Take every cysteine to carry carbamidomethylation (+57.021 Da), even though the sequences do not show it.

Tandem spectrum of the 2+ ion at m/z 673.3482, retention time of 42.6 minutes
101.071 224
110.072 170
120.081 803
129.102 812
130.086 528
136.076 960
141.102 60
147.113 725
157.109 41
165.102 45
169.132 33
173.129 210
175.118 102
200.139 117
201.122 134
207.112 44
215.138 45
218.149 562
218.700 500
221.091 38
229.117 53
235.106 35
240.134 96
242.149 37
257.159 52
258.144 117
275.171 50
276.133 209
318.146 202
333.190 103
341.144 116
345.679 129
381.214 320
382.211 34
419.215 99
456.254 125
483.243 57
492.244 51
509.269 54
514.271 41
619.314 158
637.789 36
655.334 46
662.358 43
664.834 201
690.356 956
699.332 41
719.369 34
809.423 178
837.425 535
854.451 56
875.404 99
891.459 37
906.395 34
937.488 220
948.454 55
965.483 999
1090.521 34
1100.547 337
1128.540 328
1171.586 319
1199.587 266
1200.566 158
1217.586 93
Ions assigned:
| m/z | ion |
|---|---|
| 147.113 | y1 |
| 218.149 | y2 |
| 381.214 | y3 |
| 509.269 | y4 |
| 1090.521 | y9 |
| 456.254 | b4 |
| 619.314 | b5 |
| 690.356 | b6 |
| 345.679 | b6++ |
| 837.425 | b7 |
| 419.215 | b7++ |
| 965.483 | b8 |
| 483.243 | b8++ |
| 1128.540 | b9 |
| 1199.587 | b10 |
| 129.102 | y1-H2O |
| 130.086 | y1-NH3 |
| 200.139 | y2-H2O |
| 201.122 | y2-NH3 |
| 492.244 | y4-NH3 |
| 1171.586 | y10-H2O |
| 948.454 | b8-NH3 |
| 662.358 | a6 |
| 937.488 | a8 |
| 1100.547 | a9 |
| 664.834 | precursor-NH3++ |
| 207.112 | int YA-CO |
| 235.106 | int YA |
| 276.133 | int FQ |
| 101.071 | imm(Q) |
| 120.081 | imm(F) |
| 136.076 | imm(Y) |
Top candidate: RVAEYAFQYAK
Estimated confidence: confident, 99%
Modified residues: none
Formula: C63H92N16O17
Calculated monoisotopic mass: 1344.6826 Da
Precursor error: -0.6 ppm
Share of listed intensity explained: 78%
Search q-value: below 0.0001
Source protein: Probable isocitrate dehydrogenase [NAD] subunit alpha, mitochondrial (Idh3a, Q9VWH4)
Protein positions: 194-204
Protein's organism: Drosophila melanogaster
Observed mass: 1344.682 Da
Stretches of unproven order: R1-V2, A3-E4

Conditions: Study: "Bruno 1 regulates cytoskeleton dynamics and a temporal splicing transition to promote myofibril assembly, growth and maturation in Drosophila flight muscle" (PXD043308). Source organism: Drosophila melanogaster. The sample: material: flight muscle. Proteins were subjected to digestion with trypsin. Spectra were acquired by HCD fragmentation; the instrument was Q Exactive HF.